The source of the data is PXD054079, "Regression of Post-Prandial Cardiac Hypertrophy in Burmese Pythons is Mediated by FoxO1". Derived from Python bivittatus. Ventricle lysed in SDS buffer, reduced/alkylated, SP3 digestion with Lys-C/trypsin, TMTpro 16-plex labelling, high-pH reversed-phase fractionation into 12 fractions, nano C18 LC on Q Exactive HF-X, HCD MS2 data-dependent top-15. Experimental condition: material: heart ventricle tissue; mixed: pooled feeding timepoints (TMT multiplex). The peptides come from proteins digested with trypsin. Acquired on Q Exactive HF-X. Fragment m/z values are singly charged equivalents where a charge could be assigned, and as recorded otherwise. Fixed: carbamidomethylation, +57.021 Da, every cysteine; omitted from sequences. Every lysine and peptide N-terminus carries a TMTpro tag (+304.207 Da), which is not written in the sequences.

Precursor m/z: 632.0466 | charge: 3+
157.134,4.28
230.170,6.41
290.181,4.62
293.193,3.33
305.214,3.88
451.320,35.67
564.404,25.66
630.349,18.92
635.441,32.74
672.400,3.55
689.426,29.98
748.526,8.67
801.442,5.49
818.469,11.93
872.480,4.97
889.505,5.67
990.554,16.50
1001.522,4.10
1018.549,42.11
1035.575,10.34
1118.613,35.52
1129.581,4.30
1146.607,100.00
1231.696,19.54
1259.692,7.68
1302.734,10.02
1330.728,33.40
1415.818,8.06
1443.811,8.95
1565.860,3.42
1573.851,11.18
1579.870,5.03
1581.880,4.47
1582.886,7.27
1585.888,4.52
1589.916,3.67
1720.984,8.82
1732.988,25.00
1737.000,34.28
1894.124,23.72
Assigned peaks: 305.214 is cleaved tag | 451.320 is y1 | 564.404 is y2 | 630.349 is b8(2+) | 635.441 is y3 | 672.400 is b3-NH3 | 689.426 is b3 | 748.526 is y4 | 801.442 is b4-NH3 | 818.469 is b4 | 872.480 is b5-NH3 | 889.505 is b5 | 990.554 is a6 | 1001.522 is b6-NH3 | 1018.549 is b6 | 1118.613 is a7 | 1129.581 is b7-NH3 | 1146.607 is b7 | 1231.696 is a8 | 1259.692 is b8 | 1302.734 is y9-H2O | 1330.728 is b9 | 1415.818 is y10-H2O | 1443.811 is b10 | 1894.124 is prec
Top candidate: RLDEAEQIALK (low, 50%) or RLDEAEQLALK (low, 50%)
These differ only by I and L, which have the same mass.
Measured neutral mass: 1893.118 Da